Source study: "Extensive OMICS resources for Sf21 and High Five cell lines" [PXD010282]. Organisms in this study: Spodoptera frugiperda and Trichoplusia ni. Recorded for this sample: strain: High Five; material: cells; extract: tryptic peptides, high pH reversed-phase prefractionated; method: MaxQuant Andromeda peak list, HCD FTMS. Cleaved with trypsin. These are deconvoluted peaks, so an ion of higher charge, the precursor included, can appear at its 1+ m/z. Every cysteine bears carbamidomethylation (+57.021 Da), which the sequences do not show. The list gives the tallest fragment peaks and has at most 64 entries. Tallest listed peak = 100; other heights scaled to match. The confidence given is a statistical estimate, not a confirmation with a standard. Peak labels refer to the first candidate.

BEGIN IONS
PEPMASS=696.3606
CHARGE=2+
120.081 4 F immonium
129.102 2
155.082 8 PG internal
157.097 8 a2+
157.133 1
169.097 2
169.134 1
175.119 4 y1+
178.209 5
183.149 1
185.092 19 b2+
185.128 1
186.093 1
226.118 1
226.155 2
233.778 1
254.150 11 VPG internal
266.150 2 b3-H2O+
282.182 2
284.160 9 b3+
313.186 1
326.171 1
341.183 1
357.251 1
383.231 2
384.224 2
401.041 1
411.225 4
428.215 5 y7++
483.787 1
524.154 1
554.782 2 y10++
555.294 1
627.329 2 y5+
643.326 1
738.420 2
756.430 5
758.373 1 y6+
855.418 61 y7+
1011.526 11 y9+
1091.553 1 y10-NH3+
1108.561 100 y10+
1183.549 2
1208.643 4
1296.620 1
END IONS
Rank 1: SPVPGVPMFSFAR
Assignment confidence: 0.99
Other candidates: n/a
Mods: none
Chemical formula: C65H98N16O16S
Error: -0.1 ppm
From protein: Protein wech (LOC113503144, A0A7E5WKC0)
Neutral mass: 1390.707 Da
Order not fixed by the main ion series: S1-P2, G5-V6, F9-A12